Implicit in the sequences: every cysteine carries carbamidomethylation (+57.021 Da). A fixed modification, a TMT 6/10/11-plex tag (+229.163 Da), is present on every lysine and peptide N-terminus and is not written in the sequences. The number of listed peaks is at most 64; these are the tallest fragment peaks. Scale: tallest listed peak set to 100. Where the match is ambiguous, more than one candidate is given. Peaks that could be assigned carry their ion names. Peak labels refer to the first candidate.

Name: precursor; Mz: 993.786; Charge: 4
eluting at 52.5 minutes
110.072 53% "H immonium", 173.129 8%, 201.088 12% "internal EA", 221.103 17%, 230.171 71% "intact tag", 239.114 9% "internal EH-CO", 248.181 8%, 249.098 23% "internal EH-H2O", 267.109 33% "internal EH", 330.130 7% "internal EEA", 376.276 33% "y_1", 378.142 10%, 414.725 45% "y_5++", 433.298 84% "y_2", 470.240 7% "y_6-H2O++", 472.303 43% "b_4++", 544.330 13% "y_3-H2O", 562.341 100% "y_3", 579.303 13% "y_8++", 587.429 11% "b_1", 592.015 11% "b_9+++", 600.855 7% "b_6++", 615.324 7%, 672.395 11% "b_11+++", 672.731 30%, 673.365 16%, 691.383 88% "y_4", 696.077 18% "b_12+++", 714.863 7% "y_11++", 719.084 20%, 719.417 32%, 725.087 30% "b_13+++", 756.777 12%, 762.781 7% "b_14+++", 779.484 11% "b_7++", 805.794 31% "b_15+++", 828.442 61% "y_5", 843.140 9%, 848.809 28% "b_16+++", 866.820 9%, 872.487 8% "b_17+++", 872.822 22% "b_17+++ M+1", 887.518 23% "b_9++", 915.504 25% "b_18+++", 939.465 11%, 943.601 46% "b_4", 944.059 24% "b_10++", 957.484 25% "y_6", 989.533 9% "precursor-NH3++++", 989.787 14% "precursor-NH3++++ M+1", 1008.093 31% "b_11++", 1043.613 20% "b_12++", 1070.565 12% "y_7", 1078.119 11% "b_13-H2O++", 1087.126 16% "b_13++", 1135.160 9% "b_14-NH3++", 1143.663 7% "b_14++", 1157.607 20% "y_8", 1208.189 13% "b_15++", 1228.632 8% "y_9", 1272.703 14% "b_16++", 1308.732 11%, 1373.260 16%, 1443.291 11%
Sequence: KQIDQEKSELQASLEEAEASLEHEEGK 99%
PTMs: only the fixed ones | Formula: C159[13C]16H287N39[15N]4O60 | Calculated mass: 3971.1147 Da | Share of listed intensity explained: 84% | From protein: Myosin-4 (Myh4, Q5SX39)

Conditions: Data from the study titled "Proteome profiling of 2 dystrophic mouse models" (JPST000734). Organism(s): Mus musculus. Recorded for this sample: strain: C57BL/6 background; material: tibialis anterior muscle; health: mixed: healthy and Duchenne muscular dystrophy models; time: 80 weeks of age; multiplexed genotypes: wild type, mdx, mdx52 (3 mice each); fraction: IEF fraction 43. The sample was digested using trypsin. Instrument and fragmentation method: Q Exactive, HCD.